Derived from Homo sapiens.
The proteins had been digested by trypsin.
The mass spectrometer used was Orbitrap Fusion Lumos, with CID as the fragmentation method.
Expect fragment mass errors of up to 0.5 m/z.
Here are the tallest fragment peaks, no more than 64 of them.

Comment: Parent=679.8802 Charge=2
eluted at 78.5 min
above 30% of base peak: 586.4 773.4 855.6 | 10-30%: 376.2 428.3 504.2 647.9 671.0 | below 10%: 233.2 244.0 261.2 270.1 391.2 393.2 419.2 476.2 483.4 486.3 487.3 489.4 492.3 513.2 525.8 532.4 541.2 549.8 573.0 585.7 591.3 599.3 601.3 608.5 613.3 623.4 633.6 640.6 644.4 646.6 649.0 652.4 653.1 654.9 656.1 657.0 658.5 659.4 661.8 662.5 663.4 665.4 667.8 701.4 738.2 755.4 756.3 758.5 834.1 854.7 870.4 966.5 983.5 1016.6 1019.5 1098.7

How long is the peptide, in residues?
It contains 10 residues.

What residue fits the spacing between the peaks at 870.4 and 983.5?
The two peaks differ by 113.1; this matches leucine or isoleucine (L/I), residue mass 113.1.

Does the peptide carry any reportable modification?
Yep: a TMT 6/10/11-plex tag on K10.

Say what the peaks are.
489.4 = y2 | 586.4 = y3 | 701.4 = y4 | 758.5 = y5 | 855.6 = y6 | 428.3 = y6(2+) | 492.3 = y7(2+) | 1098.7 = y8 | 549.8 = y8(2+) | 261.2 = b2 | 504.2 = b4 | 601.3 = b5 | 773.4 = b7 | 870.4 = b8 | 983.5 = b9 | 755.4 = b7-18 | 233.2 = a2 | 476.2 = a4 | 376.2 = b3 or y1 | 671.0 = p-18(2+)

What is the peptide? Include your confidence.
* LFDQPGDPLK[TMT6plex] 0.99

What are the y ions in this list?
y2, y3, y4, y5, y6, y7 and y8.